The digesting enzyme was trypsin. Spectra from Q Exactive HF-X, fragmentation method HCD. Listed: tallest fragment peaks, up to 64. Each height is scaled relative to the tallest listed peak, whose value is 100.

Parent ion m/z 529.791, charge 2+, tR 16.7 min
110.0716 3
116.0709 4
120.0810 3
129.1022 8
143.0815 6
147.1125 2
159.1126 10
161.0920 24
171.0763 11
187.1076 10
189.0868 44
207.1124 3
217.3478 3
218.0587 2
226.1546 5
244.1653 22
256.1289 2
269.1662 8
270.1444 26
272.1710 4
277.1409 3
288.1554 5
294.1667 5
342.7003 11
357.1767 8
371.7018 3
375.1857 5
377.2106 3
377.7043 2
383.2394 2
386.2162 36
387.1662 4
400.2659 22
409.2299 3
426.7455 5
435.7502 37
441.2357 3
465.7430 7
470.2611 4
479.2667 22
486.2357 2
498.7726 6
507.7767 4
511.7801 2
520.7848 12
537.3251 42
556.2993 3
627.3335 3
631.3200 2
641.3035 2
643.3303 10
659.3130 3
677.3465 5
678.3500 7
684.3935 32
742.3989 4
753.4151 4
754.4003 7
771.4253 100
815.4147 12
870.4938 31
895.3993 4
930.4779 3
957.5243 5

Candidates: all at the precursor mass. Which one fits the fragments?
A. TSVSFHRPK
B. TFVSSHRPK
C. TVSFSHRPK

A
Matches (b and y ions) = 18 for A, 9 for B and 12 for C.

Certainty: 99%
Ions assigned:
mz,ion
147.1125,y1
244.1653,y2
400.2659,y3
537.3251,y4
269.1662,y4++
684.3935,y5
342.7003,y5++
771.4253,y6
386.2162,y6++
870.4938,y7
435.7502,y7++
957.5243,y8
479.2667,y8++
189.0868,b2
288.1554,b3
375.1857,b4
659.3130,b6
815.4147,b7
129.1022,y1-H2O
226.1546,y2-H2O
383.2394,y3-NH3
753.4151,y6-H2O
754.4003,y6-NH3
377.2106,y6-H2O++
377.7043,y6-NH3++
426.7455,y7-H2O++
470.2611,y8-H2O++
171.0763,b2-H2O
270.1444,b3-H2O
357.1767,b4-H2O
641.3035,b6-H2O
161.0920,a2
631.3200,a6
520.7848,precursor-H2O++
159.1126,int(SV-CO)
187.1076,int(SV)
294.1667,int(HR)
441.2357,int(FHR)
110.0716,immonium H
120.0810,immonium F